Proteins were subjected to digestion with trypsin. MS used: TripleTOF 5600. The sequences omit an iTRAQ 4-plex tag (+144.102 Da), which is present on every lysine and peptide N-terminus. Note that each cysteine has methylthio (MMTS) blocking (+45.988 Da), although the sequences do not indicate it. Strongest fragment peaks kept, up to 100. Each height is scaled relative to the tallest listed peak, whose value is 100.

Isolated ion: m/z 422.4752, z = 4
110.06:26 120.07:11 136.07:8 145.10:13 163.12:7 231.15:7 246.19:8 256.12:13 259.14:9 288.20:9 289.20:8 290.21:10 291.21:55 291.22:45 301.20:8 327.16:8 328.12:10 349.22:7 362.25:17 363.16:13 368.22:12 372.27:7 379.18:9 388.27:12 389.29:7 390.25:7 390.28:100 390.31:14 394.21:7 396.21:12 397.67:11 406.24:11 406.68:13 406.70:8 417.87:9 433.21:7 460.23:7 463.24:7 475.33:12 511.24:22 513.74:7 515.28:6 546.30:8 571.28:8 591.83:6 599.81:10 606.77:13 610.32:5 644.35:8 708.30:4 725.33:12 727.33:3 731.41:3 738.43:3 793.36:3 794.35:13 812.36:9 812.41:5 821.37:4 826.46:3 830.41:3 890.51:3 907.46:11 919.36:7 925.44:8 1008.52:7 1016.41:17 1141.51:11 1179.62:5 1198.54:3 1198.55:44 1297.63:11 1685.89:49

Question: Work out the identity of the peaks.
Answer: 390.28 -> y2 | 396.21 -> b2 | 511.24 -> b3 | 256.12 -> b3++ | 725.33 -> b5 | 812.36 -> b6 | 406.68 -> b6++ | 925.44 -> b7 | 463.24 -> b7++ | 513.74 -> b8++ | 1141.51 -> b9 | 1198.55 -> b10 | 1297.63 -> b11 | 372.27 -> y2-H2O | 379.18 -> b2-NH3 | 708.30 -> b5-NH3 | 794.35 -> b6-H2O | 397.67 -> b6-H2O++ | 231.15 -> a1 | 368.22 -> a2

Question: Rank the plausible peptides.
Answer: {"NHDVDSLTDGVVK": "99%"}

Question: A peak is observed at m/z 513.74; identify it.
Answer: m/z 513.74 = b8++; the first 8 residues (NHDVDSLT), charge 2+.

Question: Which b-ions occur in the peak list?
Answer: b2, b3, b5, b6, b7, b8, b9, b10 and b11.

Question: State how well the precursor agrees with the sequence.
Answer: Calc. m/z 422.4780, error -6.6 ppm.